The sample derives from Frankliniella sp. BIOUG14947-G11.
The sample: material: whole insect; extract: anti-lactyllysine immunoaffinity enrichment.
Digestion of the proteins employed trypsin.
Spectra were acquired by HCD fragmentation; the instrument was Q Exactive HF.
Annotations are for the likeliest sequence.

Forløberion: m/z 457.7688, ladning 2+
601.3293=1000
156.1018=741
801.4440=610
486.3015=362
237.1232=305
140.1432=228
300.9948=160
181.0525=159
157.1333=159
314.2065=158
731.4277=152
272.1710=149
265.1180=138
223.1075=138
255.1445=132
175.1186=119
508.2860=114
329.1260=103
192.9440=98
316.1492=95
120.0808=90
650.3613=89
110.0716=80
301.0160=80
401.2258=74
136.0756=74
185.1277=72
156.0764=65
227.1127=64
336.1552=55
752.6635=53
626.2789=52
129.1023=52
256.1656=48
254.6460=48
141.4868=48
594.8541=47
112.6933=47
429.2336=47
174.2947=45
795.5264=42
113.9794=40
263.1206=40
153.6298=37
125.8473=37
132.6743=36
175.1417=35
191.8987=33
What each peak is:
601.3293  y_5
801.4440  y_6
486.3015  y_4
314.2065  b_2
272.1710  y_2
255.1445  y_2-NH3
175.1186  y_1
401.2258  y_6^2+
429.2336  b_3
Candidate peptides:
1. IK(lac)DTLPR, fairly high
Calculated mass: 913.5233 Da
Error: -0.3 ppm
Explained intensity: 40%
Backbone bonds with an ion: 5 of 6
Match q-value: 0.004
Source protein: fumarate hydratase (LOC113211942, A0A6J1T3T7)
Neutral mass: 913.523 Da
Residues the ladder does not order: T4-L5